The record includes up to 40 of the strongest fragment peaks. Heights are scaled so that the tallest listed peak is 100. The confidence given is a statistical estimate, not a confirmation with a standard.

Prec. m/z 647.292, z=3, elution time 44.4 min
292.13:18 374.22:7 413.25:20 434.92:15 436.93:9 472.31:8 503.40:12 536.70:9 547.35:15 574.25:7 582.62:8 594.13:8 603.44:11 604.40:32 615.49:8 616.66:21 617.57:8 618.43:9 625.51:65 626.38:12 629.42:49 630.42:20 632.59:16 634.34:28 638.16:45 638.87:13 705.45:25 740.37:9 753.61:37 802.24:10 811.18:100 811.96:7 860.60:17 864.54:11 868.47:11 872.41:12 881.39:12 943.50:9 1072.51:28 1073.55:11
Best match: [Carbamidomethyl]-YVDHGQDAEYAMEARK (confidence 0.85)
Mods: carbamidomethylation on the N-terminus
Chemical formula: C82H122N24O29S
Calculated mass: 1938.8530 Da
Matched intensity: 58%
Bond coverage: 11 of 15
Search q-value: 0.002
Source protein: Quinol oxidase subunit 2 (qoxA, P34957)
Taxon: Bacillus subtilis
Assigned peaks: 292.13 (a(2)), 374.22 (y(3)), 434.92 (y(7)++), 436.93 (b(7)++), 472.31 (b(8)++), 503.40 (y(4)), 536.70 (b(9)++), 574.25 (y(15)+++), 618.43 (b(10)++), 629.42 (b(5)), 630.42 (b(5) M+1), 634.34 (y(5)), 705.45 (y(6)), 740.37 (b(6)-NH3), 753.61 (y(13)++), 811.18 (y(14)++), 860.60 (y(15)++), 868.47 (y(7)), 872.41 (b(7)), 943.50 (b(8)), 1072.51 (b(9)), 1073.55 (b(9) M+1)

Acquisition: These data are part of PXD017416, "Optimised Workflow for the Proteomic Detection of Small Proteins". Biological source: Bacillus subtilis subsp. subtilis str. 168. Conditions of this sample: strain: 168 trp+; material: cells; extract: Lys-C digest; method: LTQ Orbitrap Elite, CID. Fragment ions were generated by CID. Fragment tolerance: 0.5 m/z.